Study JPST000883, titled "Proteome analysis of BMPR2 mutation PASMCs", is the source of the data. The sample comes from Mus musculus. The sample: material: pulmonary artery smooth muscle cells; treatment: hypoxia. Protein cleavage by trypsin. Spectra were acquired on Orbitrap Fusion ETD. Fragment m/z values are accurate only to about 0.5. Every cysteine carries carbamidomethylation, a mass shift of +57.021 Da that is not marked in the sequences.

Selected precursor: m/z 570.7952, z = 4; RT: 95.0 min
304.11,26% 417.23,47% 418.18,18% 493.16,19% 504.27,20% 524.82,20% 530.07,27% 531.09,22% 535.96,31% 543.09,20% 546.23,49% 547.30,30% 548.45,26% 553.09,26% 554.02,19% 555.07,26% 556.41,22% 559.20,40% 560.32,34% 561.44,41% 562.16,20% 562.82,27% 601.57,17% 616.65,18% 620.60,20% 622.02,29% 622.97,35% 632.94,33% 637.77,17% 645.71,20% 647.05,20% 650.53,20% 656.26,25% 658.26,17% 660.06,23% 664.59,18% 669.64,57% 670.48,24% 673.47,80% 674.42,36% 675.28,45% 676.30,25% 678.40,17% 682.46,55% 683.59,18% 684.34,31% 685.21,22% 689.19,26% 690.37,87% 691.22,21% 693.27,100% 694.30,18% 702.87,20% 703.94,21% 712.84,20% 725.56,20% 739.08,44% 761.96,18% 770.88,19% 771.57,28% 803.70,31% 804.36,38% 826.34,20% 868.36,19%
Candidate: LVMASLYHIYTALEEEIER
Assignment confidence: near certain
PTMs: none
Error: +0.4 ppm
Matched intensity: 28%
Bonds covered: 9 of 18
Protein match: Heme oxygenase 1 (Hmox1, P14901)
Protein positions: 49-67
Protein's organism: Mus musculus
Fragment matches: y17³⁺ 690.37 | b12²⁺ 682.46 | y4 546.23 | y3 417.23 | y5 675.28 | b13²⁺ 739.08 | y6 804.36 | y15³⁺ 622.97 | b14²⁺ 803.70 | y2 304.11 | y5+i 676.30 | b11²⁺ 647.05 | y3+i 418.18